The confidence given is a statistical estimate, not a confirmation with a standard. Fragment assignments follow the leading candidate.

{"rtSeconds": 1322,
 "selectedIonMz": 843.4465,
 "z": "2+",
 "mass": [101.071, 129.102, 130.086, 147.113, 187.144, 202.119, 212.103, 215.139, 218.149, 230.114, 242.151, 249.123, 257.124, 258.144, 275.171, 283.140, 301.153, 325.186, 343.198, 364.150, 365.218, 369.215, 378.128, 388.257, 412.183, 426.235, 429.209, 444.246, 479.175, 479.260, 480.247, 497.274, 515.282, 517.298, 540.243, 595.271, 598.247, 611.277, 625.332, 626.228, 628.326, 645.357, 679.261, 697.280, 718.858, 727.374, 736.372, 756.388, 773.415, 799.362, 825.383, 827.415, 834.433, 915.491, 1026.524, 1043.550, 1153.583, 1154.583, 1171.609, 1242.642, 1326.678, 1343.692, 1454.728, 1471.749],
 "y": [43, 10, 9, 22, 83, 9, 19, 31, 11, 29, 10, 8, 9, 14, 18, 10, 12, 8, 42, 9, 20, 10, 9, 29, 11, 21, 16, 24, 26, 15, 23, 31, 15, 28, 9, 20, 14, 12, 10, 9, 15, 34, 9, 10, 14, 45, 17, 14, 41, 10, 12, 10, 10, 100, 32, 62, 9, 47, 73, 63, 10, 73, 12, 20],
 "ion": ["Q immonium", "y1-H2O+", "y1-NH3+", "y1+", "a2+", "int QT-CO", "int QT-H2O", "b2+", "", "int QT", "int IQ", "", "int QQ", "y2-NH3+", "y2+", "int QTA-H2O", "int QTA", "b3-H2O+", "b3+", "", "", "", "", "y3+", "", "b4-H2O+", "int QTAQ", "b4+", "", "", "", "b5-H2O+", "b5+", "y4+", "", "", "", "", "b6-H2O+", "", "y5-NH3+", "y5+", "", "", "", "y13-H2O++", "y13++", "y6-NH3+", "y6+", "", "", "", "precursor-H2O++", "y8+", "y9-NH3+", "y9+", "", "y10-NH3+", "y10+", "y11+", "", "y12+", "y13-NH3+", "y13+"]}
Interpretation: TIQTAQQAAQQELQK [confident]
Formula: C70H120N22O26
Monoisotopic mass: 1684.8744 Da
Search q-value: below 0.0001
Source protein: Outer membrane chaperone Skp (OmpH) (Celly_1948, F0RD69)
Protein positions: 99-113
Species: Cellulophaga lytica
Order not fixed by the main ion series: T1-I2

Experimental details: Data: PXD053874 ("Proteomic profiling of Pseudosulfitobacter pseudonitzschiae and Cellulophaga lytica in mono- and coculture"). Species in the dataset: Cellulophaga lytica and Pseudosulfitobacter pseudonitzschiae. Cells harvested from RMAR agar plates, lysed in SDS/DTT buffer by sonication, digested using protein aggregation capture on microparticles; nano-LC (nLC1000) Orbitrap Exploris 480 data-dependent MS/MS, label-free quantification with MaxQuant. Sample details: material: cells from agar colonies; medium: RMAR agar (1.2% agar). Cleavage enzyme: trypsin. Fragmentation: HCD; instrument: Orbitrap Exploris 480.